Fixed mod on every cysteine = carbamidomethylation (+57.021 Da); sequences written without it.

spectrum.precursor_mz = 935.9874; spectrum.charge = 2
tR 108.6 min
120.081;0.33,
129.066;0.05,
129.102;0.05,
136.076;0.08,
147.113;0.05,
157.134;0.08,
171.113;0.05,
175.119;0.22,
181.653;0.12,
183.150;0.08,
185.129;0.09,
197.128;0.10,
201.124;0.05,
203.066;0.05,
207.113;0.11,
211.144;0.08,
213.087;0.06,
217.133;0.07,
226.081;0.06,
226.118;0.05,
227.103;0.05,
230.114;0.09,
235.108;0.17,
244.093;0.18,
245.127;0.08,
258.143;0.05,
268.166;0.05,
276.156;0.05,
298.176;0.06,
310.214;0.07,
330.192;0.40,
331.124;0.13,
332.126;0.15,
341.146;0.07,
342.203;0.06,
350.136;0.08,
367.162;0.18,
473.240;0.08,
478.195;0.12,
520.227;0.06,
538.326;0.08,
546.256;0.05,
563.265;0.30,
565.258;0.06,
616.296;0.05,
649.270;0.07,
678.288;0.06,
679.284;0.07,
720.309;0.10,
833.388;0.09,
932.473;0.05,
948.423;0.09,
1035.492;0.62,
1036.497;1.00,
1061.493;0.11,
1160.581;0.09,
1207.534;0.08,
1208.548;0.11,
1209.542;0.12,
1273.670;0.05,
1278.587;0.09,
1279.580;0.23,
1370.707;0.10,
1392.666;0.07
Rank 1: LATQSPLVLDLAEEDEK (probable)
Formula: C81H135N19O31; Precursor mass error: +1.7 ppm; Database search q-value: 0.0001; From protein: Putative S-adenosyl-L-methionine-dependent methyltransferase Rv3399 (Rv3399, P9WFH1); Taxon: Mycobacterium tuberculosis; Observed mass: 1869.960 Da; Stretches of unproven order: L1-A2, T3-S5, E14-D15
Fragment annotation: y1-H2O = 129.10, y1 = 147.11, a2 = 157.13, b2 = 185.13, y2-H2O = 258.14, b3-H2O = 268.17, y2 = 276.16, y4 = 520.23, y5 = 649.27, y6 = 720.31, y7 = 833.39, y8 = 948.42, y9 = 1061.49, y10 = 1160.58, y11 = 1273.67, y12 = 1370.71
Looks chimeric with: FSDQIAGDPFIDMQER (2+, m/z 934.93): y1 = 175.12, b2 = 235.11, b3 = 350.14, b4 = 478.20, y4 = 563.27, y5 = 678.29, y8 = 1035.49, y11 = 1278.59

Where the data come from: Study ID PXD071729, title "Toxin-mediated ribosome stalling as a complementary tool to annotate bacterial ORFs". Sample source (organism): Mycobacterium tuberculosis H37Rv. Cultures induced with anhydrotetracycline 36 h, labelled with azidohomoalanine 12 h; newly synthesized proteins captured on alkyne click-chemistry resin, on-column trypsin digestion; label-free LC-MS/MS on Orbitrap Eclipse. Cleaved with trypsin. The spectra were recorded on Orbitrap Eclipse.